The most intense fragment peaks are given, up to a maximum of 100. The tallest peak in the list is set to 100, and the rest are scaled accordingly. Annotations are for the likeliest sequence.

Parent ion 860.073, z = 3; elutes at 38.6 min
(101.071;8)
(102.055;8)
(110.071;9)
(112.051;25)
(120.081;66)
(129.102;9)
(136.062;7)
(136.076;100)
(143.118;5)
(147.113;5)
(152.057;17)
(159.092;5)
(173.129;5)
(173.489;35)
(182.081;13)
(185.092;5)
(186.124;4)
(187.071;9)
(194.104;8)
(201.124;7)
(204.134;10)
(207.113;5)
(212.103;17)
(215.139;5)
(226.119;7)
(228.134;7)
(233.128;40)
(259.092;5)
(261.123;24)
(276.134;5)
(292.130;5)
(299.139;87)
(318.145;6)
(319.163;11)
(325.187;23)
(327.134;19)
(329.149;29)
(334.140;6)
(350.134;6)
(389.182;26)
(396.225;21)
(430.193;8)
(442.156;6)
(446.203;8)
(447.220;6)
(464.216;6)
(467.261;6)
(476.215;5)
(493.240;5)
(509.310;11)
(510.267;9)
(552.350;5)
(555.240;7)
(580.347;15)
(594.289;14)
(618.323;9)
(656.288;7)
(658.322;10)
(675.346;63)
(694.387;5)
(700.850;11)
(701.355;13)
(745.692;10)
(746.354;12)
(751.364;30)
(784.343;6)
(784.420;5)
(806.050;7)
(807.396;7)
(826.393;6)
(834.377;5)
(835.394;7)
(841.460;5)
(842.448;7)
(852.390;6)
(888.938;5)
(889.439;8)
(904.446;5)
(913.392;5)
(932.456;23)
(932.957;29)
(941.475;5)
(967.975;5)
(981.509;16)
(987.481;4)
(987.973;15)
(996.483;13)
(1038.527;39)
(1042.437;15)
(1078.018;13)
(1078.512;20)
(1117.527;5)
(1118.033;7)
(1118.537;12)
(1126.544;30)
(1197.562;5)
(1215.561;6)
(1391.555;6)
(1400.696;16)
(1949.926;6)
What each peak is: 147.113: y1, 319.163: y2, 447.220: y3, 594.289: y4, 941.475: y7, 1038.527: y8, 1400.696: y11, 700.850: y11 2+, 888.938: y14 2+, 932.456: y15 2+, 996.483: y16 2+, 1078.018: y17 2+, 1126.544: y18 2+, 751.364: y18 3+, 327.134: b2, 129.102: y1-H2O, 430.193: y3-NH3, 987.481: y16-H2O 2+, 987.973: y16-NH3 2+, 1118.033: y18-NH3 2+, 299.139: a2, 389.182: internal-PYQ, 464.216: internal-SFQT, 476.215: internal-PYQS, 101.071: imm. Q, 110.071: imm. H, 120.081: imm. F, 136.076: imm. Y, 701.355: y11 2+ isotope, 889.439: y14 2+ isotope, 932.957: y15 2+ isotope, 1078.512: y17 2+ isotope, 1118.537: y18-NH3 2+ isotope
Ranking:
* YYPYQSFQTPQHPSFLFQD[Carbamidomethyl]K, uncertain
* YYPYQSFQTPQHPSFLFQDK[Carbamidomethyl], outside chance

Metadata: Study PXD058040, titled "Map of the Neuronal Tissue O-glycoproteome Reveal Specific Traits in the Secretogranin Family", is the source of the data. Taxonomy: Homo sapiens. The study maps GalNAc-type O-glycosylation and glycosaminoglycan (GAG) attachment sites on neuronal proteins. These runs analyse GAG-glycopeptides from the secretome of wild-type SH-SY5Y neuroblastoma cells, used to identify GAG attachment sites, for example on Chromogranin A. Sample details: strain: SH-SY5Y; material: conditioned culture medium (secretome); genotype: wild type; medium: serum-free RPMI. Peptides were generated by digestion with trypsin. Acquired on Orbitrap Fusion with HCD.